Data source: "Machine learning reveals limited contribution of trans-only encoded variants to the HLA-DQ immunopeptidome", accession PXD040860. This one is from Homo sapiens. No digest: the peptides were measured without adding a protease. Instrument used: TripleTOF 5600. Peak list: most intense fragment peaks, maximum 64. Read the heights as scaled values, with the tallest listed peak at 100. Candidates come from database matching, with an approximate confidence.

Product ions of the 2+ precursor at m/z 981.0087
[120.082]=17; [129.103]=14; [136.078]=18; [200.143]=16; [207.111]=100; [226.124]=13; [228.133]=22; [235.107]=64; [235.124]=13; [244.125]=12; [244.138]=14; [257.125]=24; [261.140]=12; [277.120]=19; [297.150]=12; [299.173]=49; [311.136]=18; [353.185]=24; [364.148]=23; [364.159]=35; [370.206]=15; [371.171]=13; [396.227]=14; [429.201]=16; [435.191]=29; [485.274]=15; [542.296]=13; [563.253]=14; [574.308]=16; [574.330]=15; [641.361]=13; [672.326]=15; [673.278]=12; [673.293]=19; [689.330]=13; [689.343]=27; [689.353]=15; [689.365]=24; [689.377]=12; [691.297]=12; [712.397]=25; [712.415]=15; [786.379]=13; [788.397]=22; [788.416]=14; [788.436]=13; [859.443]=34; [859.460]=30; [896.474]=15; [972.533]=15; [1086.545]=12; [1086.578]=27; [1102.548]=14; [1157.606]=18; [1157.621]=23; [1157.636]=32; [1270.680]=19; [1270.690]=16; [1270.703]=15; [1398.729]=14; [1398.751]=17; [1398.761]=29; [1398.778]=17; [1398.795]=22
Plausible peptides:
1. SFEAQGALANIAVDKANLE	99%
Formula: C85H137N23O30; Mass error: +6.5 ppm; Intensity explained: 51%; Bonds covered: 13 of 18; Protein match: HLA class II histocompatibility antigen, DR alpha chain (HLA-DRA, P01903); Protein positions: 78-96; Observed mass: 1960.003 Da
Assigned peaks: 261.140 -> y2 | 574.330 -> y5 | 689.343 -> y6 | 788.416 -> y7 | 859.460 -> y8 | 972.533 -> y9 | 1086.578 -> y10 | 1157.621 -> y11 | 1270.703 -> y12 | 1398.761 -> y14 | 235.107 -> b2 | 364.148 -> b3 | 435.191 -> b4 | 563.253 -> b5 | 691.297 -> b7 | 1102.548 -> b11 | 429.201 -> y4-NH3 | 672.326 -> y6-NH3 | 673.293 -> b7-H2O | 786.379 -> b8-H2O | 207.111 -> a2 | 228.133 -> internal-NI | 257.125 -> internal-AQG | 277.120 -> internal-FE | 299.173 -> internal-LAN | 370.206 -> internal-QGAL | 120.082 -> imm(F)